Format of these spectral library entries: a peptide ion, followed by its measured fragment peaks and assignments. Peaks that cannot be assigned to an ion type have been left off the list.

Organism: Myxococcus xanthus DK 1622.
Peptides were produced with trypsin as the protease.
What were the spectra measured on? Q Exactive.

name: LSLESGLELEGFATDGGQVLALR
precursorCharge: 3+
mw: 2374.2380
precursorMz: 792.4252
mz  norm. int.  annotation
173.129  6273  a2
175.119  10000  y1
201.124  7011  b2
288.203  3736  y2
359.241  5009  y3
472.324  5246  y4
571.396  3637  y5
756.471  3817  y7
813.491  7388  y8
829.437  2164  b8
928.522  8499  y9
1029.578  9034  y10
1082.579  3935  y11-18
1100.602  6405  y11
Confidence: 90%

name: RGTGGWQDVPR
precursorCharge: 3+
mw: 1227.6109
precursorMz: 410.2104
mz  norm. int.  annotation
101.071  2842  imm Q
159.092  10000  imm W
175.119  5961  y1
255.145  4670  y2-17
272.172  5582  y2
371.241  3084  y3
401.226  2235  a5
429.220  7324  b5
486.268  4621  y4
587.306  2543  a6
614.323  2115  y5
615.300  1696  b6
Confidence: 99%

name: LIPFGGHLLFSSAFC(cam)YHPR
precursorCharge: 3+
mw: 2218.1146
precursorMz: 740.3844
mz  norm. int.  annotation
175.119  3357  y1
199.181  10000  a2
227.176  1998  b2
272.171  6294  y2
361.703  2013  b7^2
409.232  1560  y3
440.199  1109  y6^2
496.230  3755  int PFGGH
572.295  2844  y4
609.314  3916  int PFGGHL
722.403  2642  b7
732.325  4131  y5
874.927  1416  y15^2
879.390  4009  y6
950.432  1472  y7
996.983  3728  y17^2
1037.464  1907  y8
1124.495  3394  y9
1271.562  3606  y10
1384.650  2791  y11
1497.735  1417  y12
Confidence: 90%

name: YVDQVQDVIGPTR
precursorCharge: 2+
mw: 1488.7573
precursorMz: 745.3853
mz  norm. int.  annotation
136.076  8691  imm Y
175.119  1880  y1
235.144  10000  a2
244.093  3552  int DQ
263.139  4192  b2
343.161  2729  int VDQ
373.218  983  y3
378.166  1644  b3
430.241  5781  y4
506.225  1548  b4
543.325  2888  y5
642.393  2520  y6
757.420  2952  y7
868.458  869  y8-17
885.479  6729  y8
984.549  3572  y9
1112.602  907  y10
1227.632  4512  y11
Confidence: 99%

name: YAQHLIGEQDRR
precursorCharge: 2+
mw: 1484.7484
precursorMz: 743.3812
mz  norm. int.  annotation
110.072  2453  imm H
112.087  826  imm R-17
175.119  8737  y1
207.113  572  a2
251.149  531  int HL
313.208  2005  y2-18
314.192  968  y2-17
331.220  10000  y2
379.207  568  int QHL
472.228  1021  a4
500.224  2049  b4
562.300  977  y9^2
585.315  1624  a5
613.307  3604  b5
617.817  803  y10-17^2
726.387  2786  b6
734.370  2824  precursor-18^2
734.873  5937  precursor-17^2
760.363  756  y6
856.428  1003  y7-17
912.455  687  b8
969.521  1594  y8-17
1155.547  3102  b10
Confidence: 99%